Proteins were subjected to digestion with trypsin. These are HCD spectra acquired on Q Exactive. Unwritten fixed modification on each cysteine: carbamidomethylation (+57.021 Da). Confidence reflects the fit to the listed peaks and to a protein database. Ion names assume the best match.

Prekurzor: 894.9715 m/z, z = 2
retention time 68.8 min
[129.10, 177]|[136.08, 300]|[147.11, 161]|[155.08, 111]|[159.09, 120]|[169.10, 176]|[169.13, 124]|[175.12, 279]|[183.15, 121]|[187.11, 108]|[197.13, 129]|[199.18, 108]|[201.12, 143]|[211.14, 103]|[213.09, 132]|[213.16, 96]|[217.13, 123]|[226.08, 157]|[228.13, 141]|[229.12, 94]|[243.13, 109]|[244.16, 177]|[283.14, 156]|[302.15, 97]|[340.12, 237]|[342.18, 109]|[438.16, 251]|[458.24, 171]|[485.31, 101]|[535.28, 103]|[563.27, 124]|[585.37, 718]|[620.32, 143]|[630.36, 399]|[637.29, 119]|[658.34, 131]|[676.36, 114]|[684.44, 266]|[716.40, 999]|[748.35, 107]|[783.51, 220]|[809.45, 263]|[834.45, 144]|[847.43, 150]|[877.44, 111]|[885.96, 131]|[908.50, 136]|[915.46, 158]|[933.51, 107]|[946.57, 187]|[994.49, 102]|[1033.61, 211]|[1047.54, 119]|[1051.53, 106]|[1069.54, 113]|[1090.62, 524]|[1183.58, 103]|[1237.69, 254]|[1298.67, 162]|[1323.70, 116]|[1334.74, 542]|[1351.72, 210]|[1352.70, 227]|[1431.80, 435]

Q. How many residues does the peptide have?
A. Number of residues: 16.

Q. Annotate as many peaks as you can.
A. 136.08 is imm(Y); 169.13 is int VP-CO; 175.12 is y1; 183.15 is int PI-CO; 197.13 is int VP; 201.12 is int TV; 211.14 is int PI; 213.09 is int DP; 226.08 is b2-NH3; 302.15 is int PFG; 340.12 is b3-H2O; 342.18 is int PPF; 438.16 is b4-NH3; 585.37 is y5; 684.44 is y6; 716.40 is y13^2; 783.51 is y7; 885.96 is p-H2O^2; 946.57 is y8; 1033.61 is y9; 1090.62 is y10; 1237.69 is y11; 1334.74 is y12; 1431.80 is y13

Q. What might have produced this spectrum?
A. {"QNDPPFGSYVVPITVR": "99%"}

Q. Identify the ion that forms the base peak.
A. The signal at m/z 716.40 corresponds to y13^2, namely the last 13 residues (PPFGSYVVPITVR), charge 2+.

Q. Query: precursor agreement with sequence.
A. m/z calculated: 894.9676. Resulting error: +4.4 ppm.